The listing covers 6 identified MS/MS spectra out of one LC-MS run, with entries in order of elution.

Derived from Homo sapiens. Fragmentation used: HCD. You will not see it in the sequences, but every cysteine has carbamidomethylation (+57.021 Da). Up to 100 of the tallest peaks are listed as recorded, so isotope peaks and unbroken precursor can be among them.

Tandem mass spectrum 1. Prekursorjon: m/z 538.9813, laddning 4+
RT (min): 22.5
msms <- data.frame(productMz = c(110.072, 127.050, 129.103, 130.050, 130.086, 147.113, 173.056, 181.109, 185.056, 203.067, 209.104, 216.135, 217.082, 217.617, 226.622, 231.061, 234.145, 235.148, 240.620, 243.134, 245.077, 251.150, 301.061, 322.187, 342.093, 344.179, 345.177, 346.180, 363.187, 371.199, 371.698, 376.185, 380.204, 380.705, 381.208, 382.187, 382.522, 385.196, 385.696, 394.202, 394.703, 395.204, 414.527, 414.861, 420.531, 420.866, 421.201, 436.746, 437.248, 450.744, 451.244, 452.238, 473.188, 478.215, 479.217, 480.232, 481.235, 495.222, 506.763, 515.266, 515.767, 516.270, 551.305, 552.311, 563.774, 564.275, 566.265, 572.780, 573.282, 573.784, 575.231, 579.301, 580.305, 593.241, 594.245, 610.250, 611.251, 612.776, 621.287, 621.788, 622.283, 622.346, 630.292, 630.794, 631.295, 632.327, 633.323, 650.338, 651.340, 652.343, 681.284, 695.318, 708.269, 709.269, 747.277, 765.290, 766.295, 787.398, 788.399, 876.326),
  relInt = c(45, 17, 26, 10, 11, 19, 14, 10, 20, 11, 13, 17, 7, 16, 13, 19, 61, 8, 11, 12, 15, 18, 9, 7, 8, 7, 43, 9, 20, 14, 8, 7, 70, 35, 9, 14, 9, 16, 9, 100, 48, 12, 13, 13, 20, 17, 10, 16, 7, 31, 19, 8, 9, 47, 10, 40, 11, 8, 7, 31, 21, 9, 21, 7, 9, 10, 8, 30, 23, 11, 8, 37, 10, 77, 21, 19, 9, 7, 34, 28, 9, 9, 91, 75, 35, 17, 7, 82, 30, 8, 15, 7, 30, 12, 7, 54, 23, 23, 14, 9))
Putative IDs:
* Q(+0.98)RGHVAHLEDDEGDDDESK (near certain, 99%)
Error: +0.9 ppm; Explained intensity: 82%
Peaks accounted for:
ion	m/z
immonium H	110.072
y1-18	129.103
y1-17	130.086
y1	147.113
GD internal	173.056
AH-28 internal	181.109
DD-28 internal	203.067
AH internal	209.104
y2-18	216.135
ES internal	217.082
DD internal	231.061
y2	234.145
y2 iso1	235.148
b4(2+)	240.620
LE internal	243.134
ED internal	245.077
HL internal	251.150
AHL internal	322.187
y3-18	345.177
y3-18 iso1	346.180
y3	363.187
b10(3+)	382.187
b10(3+) iso1	382.522
b7-18(2+)	385.196
b7-18(2+) iso1	385.696
b7(2+)	394.202
b7(2+) iso1	394.703
b7(2+) iso2	395.204
b11(3+)	420.531
b11(3+) iso1	420.866
b11(3+) iso2	421.201
b8(2+)	450.744
b8(2+) iso1	451.244
a4	452.238
LEDD internal	473.188
y4	478.215
y4 iso1	479.217
b4	480.232
b4 iso1	481.235
HLED internal	495.222
b9(2+)	515.266
b9(2+) iso1	515.767
b9(2+) iso2	516.270
a5	551.305
a5 iso1	552.311
b10-18(2+)	563.774
b10-18(2+) iso1	564.275
b10(2+)	572.780
b10(2+) iso1	573.282
b10(2+) iso2	573.784
y5-18	575.231
b5	579.301
b5 iso1	580.305
y5	593.241
y5 iso1	594.245
b11-18(2+)	621.287
b11-18(2+) iso1	621.788
a6	622.346
b11(2+)	630.292
b11(2+) iso1	630.794
b11(2+) iso2	631.295
b6-18	632.327
b6	650.338
b6 iso1	651.340
b6 iso2	652.343
y6	708.269
y6 iso1	709.269
y7-18	747.277
y7	765.290
y7 iso1	766.295
b7	787.398
b7 iso1	788.399
y8-18	876.326

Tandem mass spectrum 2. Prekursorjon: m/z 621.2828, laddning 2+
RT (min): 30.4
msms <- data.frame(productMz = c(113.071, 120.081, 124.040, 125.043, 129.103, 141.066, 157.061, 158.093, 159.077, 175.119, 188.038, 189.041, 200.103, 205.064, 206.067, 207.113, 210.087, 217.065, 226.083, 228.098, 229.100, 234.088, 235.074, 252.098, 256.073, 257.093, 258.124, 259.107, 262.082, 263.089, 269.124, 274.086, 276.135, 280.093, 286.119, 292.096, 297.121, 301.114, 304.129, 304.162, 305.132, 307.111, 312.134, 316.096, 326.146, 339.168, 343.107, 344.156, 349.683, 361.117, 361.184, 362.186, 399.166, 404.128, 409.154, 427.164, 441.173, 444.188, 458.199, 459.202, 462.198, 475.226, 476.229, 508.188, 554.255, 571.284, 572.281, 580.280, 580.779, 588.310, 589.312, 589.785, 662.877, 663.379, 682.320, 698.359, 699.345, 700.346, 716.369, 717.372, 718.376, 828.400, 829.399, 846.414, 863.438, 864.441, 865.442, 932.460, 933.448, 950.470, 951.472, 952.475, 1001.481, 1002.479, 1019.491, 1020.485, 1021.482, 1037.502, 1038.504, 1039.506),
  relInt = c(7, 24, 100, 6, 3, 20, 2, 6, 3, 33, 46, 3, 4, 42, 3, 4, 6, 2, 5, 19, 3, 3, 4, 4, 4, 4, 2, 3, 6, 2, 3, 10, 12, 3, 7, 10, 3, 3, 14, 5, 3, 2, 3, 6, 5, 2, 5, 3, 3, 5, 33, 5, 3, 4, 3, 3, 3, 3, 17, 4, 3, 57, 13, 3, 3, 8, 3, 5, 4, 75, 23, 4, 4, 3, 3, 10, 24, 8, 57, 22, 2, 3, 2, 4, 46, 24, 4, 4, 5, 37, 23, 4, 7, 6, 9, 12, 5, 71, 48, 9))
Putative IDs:
* GM(+15.99)SSFQLNGER (near certain, 99%)
Error: +0.3 ppm; Explained intensity: 71%
Peaks accounted for:
ion	m/z
immonium F	120.081
b2-64	141.066
y1-17	158.093
y1	175.119
b2	205.064
b2 iso1	206.067
M(+15.99)S-18 internal	217.065
b3-64	228.098
b3-64 iso1	229.100
M(+15.99)S internal	235.074
b3-18	274.086
FQ internal	276.135
b3	292.096
NGE internal	301.114
y2	304.162
y3-17	344.156
y6-18(2+)	349.683
b4-18	361.117
y3	361.184
y3 iso1	362.186
y4-17	458.199
y4-17 iso1	459.202
b5-64	462.198
y4	475.226
y4 iso1	476.229
b5-18	508.188
y5-17	571.284
y5	588.310
y5 iso1	589.312
y6-18	698.359
y6-17	699.345
y6-17 iso1	700.346
y6	716.369
y6 iso1	717.372
y6 iso2	718.376
y7-17	846.414
y7	863.438
y7 iso1	864.441
y7 iso2	865.442
y8-18	932.460
y8-17	933.448
y8	950.470
y8 iso1	951.472
y8 iso2	952.475
y9-18	1019.491
y9	1037.502
y9 iso1	1038.504
y9 iso2	1039.506

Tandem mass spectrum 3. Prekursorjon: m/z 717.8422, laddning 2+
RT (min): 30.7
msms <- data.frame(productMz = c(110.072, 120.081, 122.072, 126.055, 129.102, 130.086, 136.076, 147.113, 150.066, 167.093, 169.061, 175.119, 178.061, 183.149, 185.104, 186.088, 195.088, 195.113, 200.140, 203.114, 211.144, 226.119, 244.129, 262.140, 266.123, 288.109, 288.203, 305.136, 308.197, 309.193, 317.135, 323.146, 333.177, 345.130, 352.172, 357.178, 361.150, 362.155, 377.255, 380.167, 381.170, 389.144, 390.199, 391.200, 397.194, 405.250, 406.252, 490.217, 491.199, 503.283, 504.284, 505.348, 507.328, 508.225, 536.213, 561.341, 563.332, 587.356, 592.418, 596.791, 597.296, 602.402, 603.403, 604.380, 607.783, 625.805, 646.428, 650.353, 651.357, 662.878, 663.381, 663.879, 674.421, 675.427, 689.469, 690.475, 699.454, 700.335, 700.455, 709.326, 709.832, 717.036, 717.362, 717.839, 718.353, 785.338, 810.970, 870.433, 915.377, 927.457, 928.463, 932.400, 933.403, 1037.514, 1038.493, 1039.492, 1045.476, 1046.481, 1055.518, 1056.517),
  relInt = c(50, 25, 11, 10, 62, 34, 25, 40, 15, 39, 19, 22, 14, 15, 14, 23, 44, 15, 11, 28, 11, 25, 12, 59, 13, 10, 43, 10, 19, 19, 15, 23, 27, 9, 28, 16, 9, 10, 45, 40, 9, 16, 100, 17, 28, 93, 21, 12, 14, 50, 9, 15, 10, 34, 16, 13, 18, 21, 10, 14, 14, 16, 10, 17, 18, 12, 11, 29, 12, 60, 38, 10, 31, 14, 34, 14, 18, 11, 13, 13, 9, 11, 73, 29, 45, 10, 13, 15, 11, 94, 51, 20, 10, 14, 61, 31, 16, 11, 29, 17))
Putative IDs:
* GQGHQGGYFLGAN(+0.98)K (near certain, 99%)
Error: +0.7 ppm; Explained intensity: 54%
Peaks accounted for:
ion	m/z
immonium H	110.072
immonium F	120.081
y1-18	129.102
y1-17	130.086
immonium Y	136.076
y1	147.113
GH-28 internal	167.093
b2-17	169.061
b2	186.088
GH internal	195.088
y2-18	244.129
y2	262.140
HQ internal	266.123
QGH internal	323.146
y3	333.177
a4	352.172
LGAN(+0.98) internal	357.178
b4-18	362.155
b4	380.167
b4 iso1	381.170
y4	390.199
y4 iso1	391.200
b5-18	490.217
b5-17	491.199
y5	503.283
y5 iso1	504.284
b5	508.225
y11(2+)	596.791
y11(2+) iso1	597.296
y6	650.353
y6 iso1	651.357
parent-17(2+)	709.326
parent-17(2+) iso1	709.832
parent(2+)	717.839
b8	785.338
y8	870.433
b9-17	915.377
y9	927.457
y9 iso1	928.463
b9	932.400
b9 iso1	933.403
y10-17	1038.493
y10-17 iso1	1039.492
b10	1045.476
b10 iso1	1046.481
y10	1055.518
y10 iso1	1056.517

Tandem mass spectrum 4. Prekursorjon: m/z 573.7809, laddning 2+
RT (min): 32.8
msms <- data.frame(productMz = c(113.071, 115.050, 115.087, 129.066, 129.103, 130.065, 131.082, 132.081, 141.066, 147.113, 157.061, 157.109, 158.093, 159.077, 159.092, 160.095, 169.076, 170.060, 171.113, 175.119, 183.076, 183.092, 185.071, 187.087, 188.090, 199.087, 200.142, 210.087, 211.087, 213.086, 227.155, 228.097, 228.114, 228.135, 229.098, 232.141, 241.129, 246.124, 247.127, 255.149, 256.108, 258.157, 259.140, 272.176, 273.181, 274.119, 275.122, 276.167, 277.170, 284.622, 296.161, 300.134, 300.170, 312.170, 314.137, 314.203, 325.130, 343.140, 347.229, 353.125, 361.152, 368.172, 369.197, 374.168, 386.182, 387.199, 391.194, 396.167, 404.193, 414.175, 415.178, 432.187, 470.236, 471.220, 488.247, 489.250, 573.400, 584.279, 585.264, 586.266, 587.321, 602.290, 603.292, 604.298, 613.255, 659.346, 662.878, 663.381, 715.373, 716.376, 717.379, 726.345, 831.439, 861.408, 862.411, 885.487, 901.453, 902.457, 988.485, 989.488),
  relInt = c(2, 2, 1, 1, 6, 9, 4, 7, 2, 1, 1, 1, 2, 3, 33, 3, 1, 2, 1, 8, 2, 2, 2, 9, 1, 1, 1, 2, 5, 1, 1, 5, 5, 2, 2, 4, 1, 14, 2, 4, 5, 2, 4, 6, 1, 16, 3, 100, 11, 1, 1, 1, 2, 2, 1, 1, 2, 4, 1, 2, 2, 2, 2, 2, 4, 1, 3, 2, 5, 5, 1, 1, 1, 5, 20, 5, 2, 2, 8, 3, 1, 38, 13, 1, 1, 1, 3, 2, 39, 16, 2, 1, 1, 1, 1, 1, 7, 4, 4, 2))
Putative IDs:
* ASSWINPDTR (near certain, 99%)
Error: +0.6 ppm; Explained intensity: 79%
Peaks accounted for:
ion	m/z
a2	131.082
b2-18	141.066
y1-18	157.109
y1-17	158.093
b2	159.077
immonium W	159.092
immonium W iso1	160.095
y1	175.119
PD internal	213.086
b3-18	228.097
IN internal	228.135
b3-18 iso1	229.098
SW-28 internal	246.124
SW-28 internal iso1	247.127
SW-18 internal	256.108
y2-18	258.157
y2-17	259.140
WI-28 internal	272.176
WI-28 internal iso1	273.181
SW internal	274.119
SW internal iso1	275.122
y2	276.167
y2 iso1	277.170
WI internal	300.170
PDT internal	314.137
SSW-18 internal	343.140
SSW internal	361.152
y3-17	374.168
y3	391.194
a4	404.193
b4-18	414.175
b4-18 iso1	415.178
b4	432.187
y4-18	470.236
y4-17	471.220
y4	488.247
y4 iso1	489.250
y5-18	584.279
y5-17	585.264
y5-17 iso1	586.266
y5	602.290
y5 iso1	603.292
y5 iso2	604.298
y6	715.373
y6 iso1	716.376
y6 iso2	717.379
y7	901.453
y7 iso1	902.457
y8	988.485
y8 iso1	989.488

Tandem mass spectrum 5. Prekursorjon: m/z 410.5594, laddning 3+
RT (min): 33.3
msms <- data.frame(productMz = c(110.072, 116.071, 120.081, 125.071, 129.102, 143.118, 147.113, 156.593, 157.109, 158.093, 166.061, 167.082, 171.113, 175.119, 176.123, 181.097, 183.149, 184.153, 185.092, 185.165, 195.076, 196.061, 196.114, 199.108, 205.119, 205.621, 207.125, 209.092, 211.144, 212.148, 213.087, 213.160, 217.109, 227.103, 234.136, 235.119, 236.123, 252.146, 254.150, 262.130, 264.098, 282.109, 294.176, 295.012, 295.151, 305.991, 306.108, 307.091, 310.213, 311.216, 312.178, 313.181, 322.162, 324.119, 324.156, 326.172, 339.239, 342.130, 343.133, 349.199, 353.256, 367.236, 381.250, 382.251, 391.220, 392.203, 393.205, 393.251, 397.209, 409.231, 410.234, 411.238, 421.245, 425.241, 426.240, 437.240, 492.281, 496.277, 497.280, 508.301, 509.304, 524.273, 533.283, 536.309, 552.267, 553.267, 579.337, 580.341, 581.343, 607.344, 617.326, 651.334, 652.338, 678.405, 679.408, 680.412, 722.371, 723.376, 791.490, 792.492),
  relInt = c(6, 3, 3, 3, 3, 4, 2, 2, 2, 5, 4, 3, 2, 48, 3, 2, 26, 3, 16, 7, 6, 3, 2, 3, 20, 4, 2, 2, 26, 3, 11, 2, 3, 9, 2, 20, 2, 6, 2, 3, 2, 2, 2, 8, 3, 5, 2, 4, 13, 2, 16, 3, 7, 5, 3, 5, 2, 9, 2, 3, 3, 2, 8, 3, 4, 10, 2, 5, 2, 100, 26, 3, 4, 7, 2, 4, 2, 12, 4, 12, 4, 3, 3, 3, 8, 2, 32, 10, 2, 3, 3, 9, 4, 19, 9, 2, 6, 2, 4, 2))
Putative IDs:
* DPEPLVAVPHR (near certain, 98%)
Error: -0.0 ppm; Explained intensity: 64%
Peaks accounted for:
ion	m/z
immonium H	110.072
VA-28 internal	143.118
y2(2+)	156.593
y1-18	157.109
y1-17	158.093
VA internal	171.113
y1	175.119
y1 iso1	176.123
PL-28 internal	183.149
PL-28 internal iso1	184.153
a2	185.092
LV-28 internal	185.165
b2-18	195.076
PE-28 internal	199.108
y3(2+)	205.119
y3(2+) iso1	205.621
PH-28 internal	207.125
PE-18 internal	209.092
PL internal	211.144
PL internal iso1	212.148
b2	213.087
LV internal	213.160
PE internal	227.103
PH internal	235.119
PH internal iso1	236.123
y2-17	295.151
PLV internal	310.213
PLV internal iso1	311.216
y2	312.178
y2 iso1	313.181
b3-18	324.119
PEP internal	324.156
b3	342.130
b3 iso1	343.133
VAVP internal	367.236
PLVA internal	381.250
PLVA internal iso1	382.251
y3-18	391.220
y3-17	392.203
y3-17 iso1	393.205
PEPL internal	437.240
y4	508.301
y4 iso1	509.304
a5	524.273
PEPLV internal	536.309
b5	552.267
b5 iso1	553.267
y5	579.337
y5 iso1	580.341
y5 iso2	581.343
PEPLVA internal	607.344
b6	651.334
b6 iso1	652.338
y6	678.405
y6 iso1	679.408
y6 iso2	680.412
b7	722.371
b7 iso1	723.376
y7	791.490
y7 iso1	792.492

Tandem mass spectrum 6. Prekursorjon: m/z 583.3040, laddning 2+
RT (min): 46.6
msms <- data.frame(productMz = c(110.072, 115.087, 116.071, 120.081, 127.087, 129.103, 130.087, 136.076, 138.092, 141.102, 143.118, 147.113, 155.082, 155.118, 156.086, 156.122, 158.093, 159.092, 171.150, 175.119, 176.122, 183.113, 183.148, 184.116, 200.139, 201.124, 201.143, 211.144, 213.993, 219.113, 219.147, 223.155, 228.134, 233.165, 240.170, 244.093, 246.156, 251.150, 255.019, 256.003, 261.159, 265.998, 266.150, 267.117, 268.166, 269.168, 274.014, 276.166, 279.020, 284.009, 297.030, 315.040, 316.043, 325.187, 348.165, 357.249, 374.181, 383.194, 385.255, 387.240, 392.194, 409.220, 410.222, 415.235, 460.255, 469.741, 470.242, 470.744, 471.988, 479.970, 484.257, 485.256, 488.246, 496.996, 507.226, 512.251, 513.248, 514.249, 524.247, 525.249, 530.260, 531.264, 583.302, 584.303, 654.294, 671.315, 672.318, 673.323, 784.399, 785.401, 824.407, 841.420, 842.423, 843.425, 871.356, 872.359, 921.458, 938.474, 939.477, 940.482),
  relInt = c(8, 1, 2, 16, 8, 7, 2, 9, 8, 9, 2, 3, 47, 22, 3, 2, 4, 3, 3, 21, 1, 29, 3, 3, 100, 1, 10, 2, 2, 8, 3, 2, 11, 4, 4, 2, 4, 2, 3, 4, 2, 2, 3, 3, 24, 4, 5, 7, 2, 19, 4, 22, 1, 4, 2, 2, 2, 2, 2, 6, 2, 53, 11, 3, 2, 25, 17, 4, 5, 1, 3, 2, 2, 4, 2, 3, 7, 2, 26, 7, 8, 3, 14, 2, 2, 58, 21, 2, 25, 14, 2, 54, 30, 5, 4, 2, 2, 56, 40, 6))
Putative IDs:
* NLPGLFDYAR (near certain, 99%)
Error: +0.6 ppm; Explained intensity: 75%
Peaks accounted for:
ion	m/z
immonium F	120.081
PG-28 internal	127.087
immonium Y	136.076
PG internal	155.082
PG internal iso1	156.086
y1-17	158.093
y1	175.119
y1 iso1	176.122
LP-28 internal	183.148
a2	200.139
a2 iso1	201.143
LP internal	211.144
b2	228.134
LF-28 internal	233.165
y2	246.156
LF internal	261.159
LPG internal	268.166
LPG internal iso1	269.168
b3	325.187
y3-17	392.194
y3	409.220
y3 iso1	410.222
PGLF internal	415.235
y8(2+)	469.741
y8(2+) iso1	470.242
y8(2+) iso2	470.744
y4-17	507.226
y4	524.247
y4 iso1	525.249
PGLFD internal	530.260
PGLFD internal iso1	531.264
parent(2+)	583.302
y5-17	654.294
y5	671.315
y5 iso1	672.318
y5 iso2	673.323
y6	784.399
y6 iso1	785.401
y7	841.420
y7 iso1	842.423
y7 iso2	843.425
y8	938.474
y8 iso1	939.477
y8 iso2	940.482